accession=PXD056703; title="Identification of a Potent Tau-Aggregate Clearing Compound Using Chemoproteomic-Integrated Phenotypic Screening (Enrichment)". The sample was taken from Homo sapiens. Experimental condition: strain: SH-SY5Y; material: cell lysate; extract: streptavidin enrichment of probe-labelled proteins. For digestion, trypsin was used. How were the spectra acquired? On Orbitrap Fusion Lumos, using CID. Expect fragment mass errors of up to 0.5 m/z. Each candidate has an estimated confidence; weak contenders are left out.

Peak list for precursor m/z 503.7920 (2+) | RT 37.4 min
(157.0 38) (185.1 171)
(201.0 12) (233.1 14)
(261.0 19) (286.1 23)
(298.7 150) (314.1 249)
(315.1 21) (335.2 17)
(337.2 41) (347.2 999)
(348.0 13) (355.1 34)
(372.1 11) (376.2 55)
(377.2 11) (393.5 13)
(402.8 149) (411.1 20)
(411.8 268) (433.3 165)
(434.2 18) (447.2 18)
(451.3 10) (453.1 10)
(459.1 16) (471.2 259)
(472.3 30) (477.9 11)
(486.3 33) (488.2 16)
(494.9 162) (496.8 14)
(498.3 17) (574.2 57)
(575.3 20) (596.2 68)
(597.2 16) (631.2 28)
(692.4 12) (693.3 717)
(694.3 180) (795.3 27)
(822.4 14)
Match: LAEPYGK(+229.16)
Confidence in the match: 99%
Modifications: a TMT 6/10/11-plex tag on K7
Error: -0.3 ppm
Explained intensity: 80%
Bonds covered: 5 of 6
Protein: Matrin-3 (MATR3, P43243)
Protein positions: 516-522
Stretches of unproven order: L1-A2
Matched peaks:
ion	m/z
y4++	347.2
y4	693.3
y5++	411.8
b3	314.1
y4 13C	694.3
b2	185.1
y2	433.3
p-H2O++	494.9
y5-H2O++	402.8
y3	596.2
b5	574.2
y1	376.2
a2	157.0
b6	631.2
a3	286.1
b5 13C	575.3
y2 13C	434.2
y3 13C	597.2
y1 13C	377.2